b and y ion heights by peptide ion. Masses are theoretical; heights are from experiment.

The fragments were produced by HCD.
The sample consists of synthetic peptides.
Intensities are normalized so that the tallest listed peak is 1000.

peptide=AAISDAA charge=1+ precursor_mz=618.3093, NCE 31
161.0921 | 190 "y_2",
256.1656 | 510 "b_3",
276.1190 | 70 "y_3",
343.1976 | 460 "b_4",
363.1510 | 620 "y_4",
458.2245 | 700 "b_5",
476.2351 | 400 "y_5",
529.2617 | 1000 "b_6",
547.2722 | 50 "y_6"

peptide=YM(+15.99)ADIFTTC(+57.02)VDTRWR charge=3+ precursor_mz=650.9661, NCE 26
309.6772 | 30 "y_4^2",
311.1060 | 140 "b_2",
382.1431 | 30 "b_3",
497.1701 | 30 "b_4",
547.2640 | 20 "y_8^2",
597.7878 | 50 "y_9^2",
618.3470 | 30 "y_4",
671.3221 | 200 "y_10^2",
727.8641 | 150 "y_11^2",
785.3776 | 210 "y_12^2",
820.8961 | 1000 "y_13^2",
894.4138 | 120 "y_14^2"

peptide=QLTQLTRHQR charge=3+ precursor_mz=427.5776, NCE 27
175.1190 | 90 "y_1",
242.1499 | 60 "b_2",
298.6724 | 30 "y_4^2",
349.1963 | 170 "y_5^2",
405.7383 | 310 "y_6^2",
440.2365 | 40 "y_3",
469.7676 | 380 "y_7^2",
520.2914 | 1000 "y_8^2",
553.8069 | 10 "b_9^2",
576.8334 | 160 "y_9^2"

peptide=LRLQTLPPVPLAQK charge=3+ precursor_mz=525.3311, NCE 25
278.6763 | 40 "y_5^2",
306.6950 | 50 "b_5^2",
346.2085 | 20 "y_3",
363.2371 | 50 "b_6^2",
376.7369 | 20 "y_7^2",
411.7634 | 60 "b_7^2",
425.2633 | 1000 "y_8^2",
460.2898 | 30 "b_8^2",
509.8240 | 20 "b_9^2",
511.3351 | 20 "b_4",
556.3453 | 200 "y_5",
612.3828 | 250 "b_5",
655.4138 | 20 "y_6",
725.4669 | 560 "b_6",
752.4665 | 230 "y_7",
849.5193 | 440 "y_8",
1018.6407 | 20 "b_9"

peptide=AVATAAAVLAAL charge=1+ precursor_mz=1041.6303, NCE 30
242.1499 | 90 "b_3",
343.1976 | 90 "b_4",
414.2347 | 260 "b_5",
485.2718 | 730 "b_6",
556.3090 | 1000 "b_7",
655.3774 | 440 "b_8",
768.4614 | 210 "b_9",
839.4985 | 120 "b_10"

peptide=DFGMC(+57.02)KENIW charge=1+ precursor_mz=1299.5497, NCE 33
205.0972 | 30 "y_1",
263.1026 | 190 "b_2",
318.1812 | 30 "y_2",
320.1241 | 1000 "b_3",
451.1646 | 350 "b_4",
611.1953 | 240 "b_5",
689.3617 | 180 "y_5",
739.2902 | 120 "b_6",
849.3923 | 100 "y_6",
868.3328 | 740 "b_7",
980.4329 | 80 "y_7",
982.3757 | 650 "b_8",
1037.4543 | 30 "y_8",
1095.4598 | 320 "b_9",
1184.5227 | 30 "y_9"

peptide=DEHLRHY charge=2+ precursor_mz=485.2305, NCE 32
182.0812 | 180 "y_1",
245.0768 | 70 "b_2",
319.1401 | 180 "y_2",
326.1641 | 90 "b_5^2",
363.1957 | 1000 "y_5^2",
382.1357 | 370 "b_3",
394.6935 | 170 "b_6^2",
427.7170 | 220 "y_6^2",
475.2412 | 330 "y_3",
495.2198 | 90 "b_4",
588.3253 | 680 "y_4",
651.3209 | 260 "b_5",
725.3842 | 350 "y_5",
788.3798 | 80 "b_6"

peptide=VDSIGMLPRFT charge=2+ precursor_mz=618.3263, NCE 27
120.0655 | 20 "y_1",
215.1026 | 150 "b_2",
302.1347 | 220 "b_3",
415.2187 | 30 "b_4",
472.2402 | 20 "b_5",
511.2786 | 20 "y_9^2",
520.2878 | 400 "y_4",
603.2807 | 30 "b_6",
633.3719 | 220 "y_5",
716.3647 | 20 "b_7",
764.4124 | 170 "y_6",
821.4338 | 1000 "y_7",
934.5179 | 110 "y_8",
1021.5499 | 180 "y_9",
1136.5769 | 80 "y_10"

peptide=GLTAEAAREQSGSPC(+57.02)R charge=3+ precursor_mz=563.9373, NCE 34
171.1128 | 130 "b_2",
175.1190 | 50 "y_1",
216.6048 | 10 "y_3^2",
272.1605 | 80 "b_3",
343.1976 | 10 "b_4",
432.2024 | 70 "y_3",
519.2344 | 20 "y_4",
538.7487 | 60 "y_9^2",
574.2673 | 210 "y_10^2",
576.2559 | 70 "y_5",
609.7858 | 640 "y_11^2",
663.2879 | 100 "y_6",
674.3071 | 1000 "y_12^2",
709.8257 | 740 "y_13^2",
760.3495 | 750 "y_14^2",
791.3464 | 30 "y_7",
920.3890 | 40 "y_8"

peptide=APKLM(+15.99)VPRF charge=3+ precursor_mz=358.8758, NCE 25
166.0863 | 20 "y_1",
210.1237 | 20 "y_3^2",
389.7177 | 10 "y_6^2",
419.2401 | 320 "y_3",
453.7651 | 210 "y_7^2",
502.2915 | 1000 "y_8^2",
518.3085 | 70 "y_4",
557.3116 | 40 "b_5",
665.3439 | 70 "y_5",
778.4280 | 200 "y_6",
906.5229 | 30 "y_7"